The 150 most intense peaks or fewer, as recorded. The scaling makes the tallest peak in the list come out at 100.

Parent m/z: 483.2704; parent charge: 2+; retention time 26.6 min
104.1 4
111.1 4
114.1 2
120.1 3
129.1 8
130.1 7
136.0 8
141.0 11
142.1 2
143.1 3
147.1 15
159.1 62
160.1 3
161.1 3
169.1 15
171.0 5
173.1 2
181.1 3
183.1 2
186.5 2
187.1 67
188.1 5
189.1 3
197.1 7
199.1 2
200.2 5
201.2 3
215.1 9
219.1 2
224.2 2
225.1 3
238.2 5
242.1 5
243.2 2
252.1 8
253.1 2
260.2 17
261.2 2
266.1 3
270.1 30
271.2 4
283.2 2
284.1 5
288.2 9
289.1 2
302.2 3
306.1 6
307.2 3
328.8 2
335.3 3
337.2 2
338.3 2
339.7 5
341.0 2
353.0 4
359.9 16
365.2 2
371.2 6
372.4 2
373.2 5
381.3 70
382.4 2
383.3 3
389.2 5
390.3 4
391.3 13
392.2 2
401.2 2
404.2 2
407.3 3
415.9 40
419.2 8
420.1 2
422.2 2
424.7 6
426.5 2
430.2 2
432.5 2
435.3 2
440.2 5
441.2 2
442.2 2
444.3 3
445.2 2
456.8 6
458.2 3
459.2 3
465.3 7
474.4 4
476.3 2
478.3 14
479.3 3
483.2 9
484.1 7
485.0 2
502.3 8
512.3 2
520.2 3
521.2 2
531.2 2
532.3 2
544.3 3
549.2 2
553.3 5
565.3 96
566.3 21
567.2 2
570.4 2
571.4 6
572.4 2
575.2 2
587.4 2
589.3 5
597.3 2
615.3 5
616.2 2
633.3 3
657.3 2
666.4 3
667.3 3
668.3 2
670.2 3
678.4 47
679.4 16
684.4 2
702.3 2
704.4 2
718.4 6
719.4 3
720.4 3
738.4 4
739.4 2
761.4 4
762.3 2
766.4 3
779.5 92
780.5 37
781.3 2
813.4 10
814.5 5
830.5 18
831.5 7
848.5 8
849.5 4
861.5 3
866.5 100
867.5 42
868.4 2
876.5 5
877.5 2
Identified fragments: y1+ +K 147.1, y3+ +ML 391.3, y4+ +S 478.3, y5+ +S 565.3, y6+ +I 678.4, y7+ +T 779.5, y8+ +S 866.5, b2+ +VS 187.1, b3+ +T 288.2, b4+ +I 401.2, y1-H2O+ 129.1, y7-H2O+ 761.4, b2-H2O+ 169.1, b3-H2O+ 270.1, b4-H2O+ 383.3, a2+ 159.1, y2+ or a3+ 260.2, immonium M 104.1, y3+ isotope 392.2, y4+ isotope 479.3, y5+ isotope 566.3, y6+ isotope 679.4, y7+ isotope 780.5, y8+ isotope 867.5
Sequence: VSTISSMLK (0.99)
Elemental formula: C41H76N10O14S | Calculated monoisotopic mass: 964.5263 Da | Error: -0.1 ppm | Explained intensity: 56% | Bonds covered: 7 of 8 | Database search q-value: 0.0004 | Protein: LytR/CpsA/Psr regulator C-terminal domain-containing protein (Ccel_1365, B8I1C1) | Protein's organism: Ruminiclostridium cellulolyticum | Measured neutral mass: 964.526 Da | Stretches of unproven order: M7-L8

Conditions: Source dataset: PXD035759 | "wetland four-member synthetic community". Recorded for this sample: organism: Ruminiclostridium cellulolyticum + Desulfovibrio vulgaris + Methanospirillum hungatei + Methanosaeta concilii; strain: H10 + Hildenborough + JF-1 + GP6; material: cells (quad-culture cell pellet); medium: modified VM medium with 10 g/L cellulose. Protease used: trypsin. Run on LTQ Orbitrap Elite, fragmented with HCD. Fragments were measured at unit resolution, so match them within 0.5 m/z.